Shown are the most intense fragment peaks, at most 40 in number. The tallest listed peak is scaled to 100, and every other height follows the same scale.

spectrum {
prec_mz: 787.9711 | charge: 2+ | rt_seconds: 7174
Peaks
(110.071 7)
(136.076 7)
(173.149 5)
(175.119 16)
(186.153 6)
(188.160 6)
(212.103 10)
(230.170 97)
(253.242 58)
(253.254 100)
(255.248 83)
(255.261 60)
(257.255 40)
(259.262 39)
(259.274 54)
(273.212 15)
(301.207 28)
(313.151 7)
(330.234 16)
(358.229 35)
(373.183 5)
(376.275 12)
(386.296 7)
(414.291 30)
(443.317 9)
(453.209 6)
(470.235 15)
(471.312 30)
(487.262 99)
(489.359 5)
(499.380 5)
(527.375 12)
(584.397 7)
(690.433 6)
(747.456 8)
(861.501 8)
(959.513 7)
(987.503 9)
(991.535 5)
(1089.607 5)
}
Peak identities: y1 +K[+229.1629] at 376.28, y2 +L at 489.36, y6 at 991.54, b1 +[+229.1629]-Q at 358.23, b2 +L at 471.31, b3 +L at 584.40, b6 +NEC[+57.0215] at 987.50, a1 at 330.23, a2 at 443.32, a6 at 959.51, tag ion at 230.17
Call: [+229.1629]-QLLNEC[+57.0215]VLK[+229.1629]
Estimated probability: 99%
Modifications: a TMT 6/10/11-plex tag on the N-terminus, carbamidomethylation on C6 and a TMT 6/10/11-plex tag on K9 | Molecular formula: C64[13C]8H125N15[15N]2O19S | Error: +0.6 ppm | Intensity explained: 24% | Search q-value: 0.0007 | Source protein: Large subunit ribosomal protein L2 (MGAL_10B004757, A0A8B6DX81) | Position in protein: 204-212 | Protein's organism: Mytilus galloprovincialis | Precursor neutral mass: 1573.928 Da | Residues whose order the peaks leave open: N4-C6
Probable second peptide in the scan: [+229.1629]-ALLYGNLDPNTR, 2+, precursor 788.44. Ions: y1 at 175.12, b2 at 414.29, y4 at 487.26, b3 at 527.38, b4 at 690.43, b5 at 747.46, b6 at 861.50, b8 at 1089.61

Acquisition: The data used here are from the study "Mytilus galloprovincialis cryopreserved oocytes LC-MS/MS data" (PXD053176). The sample under study is from Mytilus galloprovincialis. Sample details: material: oocytes; multiplexed conditions: seawater control, DMSO 1.5 M, ethylene glycol 1.5 M, each cryoprotectant with flash freezing or monitored slow freezing; fraction: 5. Protease for the digest: trypsin. Spectra from LTQ Orbitrap Elite.